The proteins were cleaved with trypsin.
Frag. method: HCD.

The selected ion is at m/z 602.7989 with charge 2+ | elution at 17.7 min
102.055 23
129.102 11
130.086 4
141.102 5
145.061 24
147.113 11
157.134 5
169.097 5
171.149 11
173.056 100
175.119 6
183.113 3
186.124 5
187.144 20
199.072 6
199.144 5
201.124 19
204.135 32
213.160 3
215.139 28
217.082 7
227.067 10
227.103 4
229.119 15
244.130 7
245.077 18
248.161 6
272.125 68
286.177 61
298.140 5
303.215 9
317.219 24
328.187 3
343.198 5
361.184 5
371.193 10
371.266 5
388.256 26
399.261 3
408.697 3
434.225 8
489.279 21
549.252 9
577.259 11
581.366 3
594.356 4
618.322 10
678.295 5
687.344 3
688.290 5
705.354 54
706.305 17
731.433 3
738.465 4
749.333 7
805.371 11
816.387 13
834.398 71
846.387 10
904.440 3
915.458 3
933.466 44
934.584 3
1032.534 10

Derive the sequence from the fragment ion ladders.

The precursor at m/z 602.7989 with charge 2+ has a neutral mass of 1203.583 Da.

For the y series, read from the C-terminus and start from water plus a proton (19.018):
y1 147.113: +128.095 = K
y2 303.215: +156.102 = R
y(n) 489.279: +186.064 = a gap that may be W, or A + D, or E + G (this step gives no order)
y(n) 618.322: +129.043 = E
y(n) 705.354: +87.032 = S
y(n) 834.398: +129.044 = E
y(n) 933.466: +99.068 = V
y(n) 1032.534: +99.068 = V
From the final y ion to the full peptide (MH+): 172.06 = a gap that may be D + G (this step gives no order)

Reading from the N-terminal end, the b series starts at a proton (1.007):
b(n) 173.056: +172.049 = a gap that may be D + G (this step gives no order)
b(n) 272.125: +99.069 = V
b(n) 371.193: +99.068 = V

Result: [gap 172.049]VVESE[gap 186.064]RK, incomplete where a mass is shown.

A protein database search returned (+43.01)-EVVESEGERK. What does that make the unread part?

- (+43.01)-E: calculated 172.048, observed 172.049
- GE: calculated 186.064, observed 186.064
The whole peptide comes to 1203.573 Da, against 1203.583 measured.

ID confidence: 0.99
Peak identities:
102.055  Imm-E
129.102  y1-H2O
130.086  y1-NH3
145.061  a1
147.113  y1
171.149  internal VV-CO
173.056  b1
199.072  internal ES-H2O
199.144  internal VV
201.124  internal VE-CO
217.082  internal ES
229.119  internal VE
244.130  a2
272.125  b2
303.215  y2
328.187  internal VVE
343.198  a3
371.193  b3
408.697  y7-H2O^2
489.279  y4
618.322  y5
687.344  y6-H2O
705.354  y6
816.387  y7-H2O
834.398  y7
915.458  y8-H2O
933.466  y8
1032.534  y9